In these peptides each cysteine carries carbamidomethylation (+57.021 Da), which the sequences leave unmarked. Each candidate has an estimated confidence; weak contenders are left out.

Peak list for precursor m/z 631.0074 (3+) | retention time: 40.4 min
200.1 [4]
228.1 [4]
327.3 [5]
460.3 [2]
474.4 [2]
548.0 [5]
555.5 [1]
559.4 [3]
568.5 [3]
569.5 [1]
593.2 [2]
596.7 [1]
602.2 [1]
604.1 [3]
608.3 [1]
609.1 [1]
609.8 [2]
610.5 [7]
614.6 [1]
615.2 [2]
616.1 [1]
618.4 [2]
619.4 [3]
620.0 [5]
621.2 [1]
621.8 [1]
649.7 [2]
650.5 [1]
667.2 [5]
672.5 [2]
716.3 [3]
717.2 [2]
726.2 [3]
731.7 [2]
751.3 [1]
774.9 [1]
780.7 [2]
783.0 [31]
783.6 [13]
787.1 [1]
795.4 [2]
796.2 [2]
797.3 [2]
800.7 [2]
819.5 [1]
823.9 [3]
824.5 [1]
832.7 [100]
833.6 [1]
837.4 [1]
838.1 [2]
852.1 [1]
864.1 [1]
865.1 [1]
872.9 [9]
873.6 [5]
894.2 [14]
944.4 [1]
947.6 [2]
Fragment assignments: {"y4": 460.3, "y5": 559.4, "y6": 672.5, "y8": 947.6, "y9++": 548.0, "y12++": 726.2, "y13++": 783.0, "y14++": 832.7, "b2": 228.1, "b3": 327.3, "b10++": 610.5, "b11++": 667.2, "b12++": 716.3, "b15++": 872.9}
Proposed peptides:
#1 NLVNKEVM[Oxidation]QM[Oxidation]LVELAK [0.99]
Monoisotopic mass: 1889.9955 Da
Precursor mass error: +2.6 ppm
Share of listed intensity explained: 63%
Backbone bonds with an ion: 9 of 15
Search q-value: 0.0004
Order not fixed by the main ion series: N1-L2, K5-V7, Q9-M10, E13-A15

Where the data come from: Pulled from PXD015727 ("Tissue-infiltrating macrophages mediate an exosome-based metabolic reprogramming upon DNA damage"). The sample originates from Mus musculus. Recorded for this sample: run type: fraction series; material: bone marrow-derived macrophage conditioned medium; medium: serum-free medium; time: 24 hours culture; extract: SDS-PAGE gel slices, in-gel trypsin digest. Enzyme: trypsin. Run on LTQ Orbitrap. Expect fragment mass errors of up to 0.5 m/z.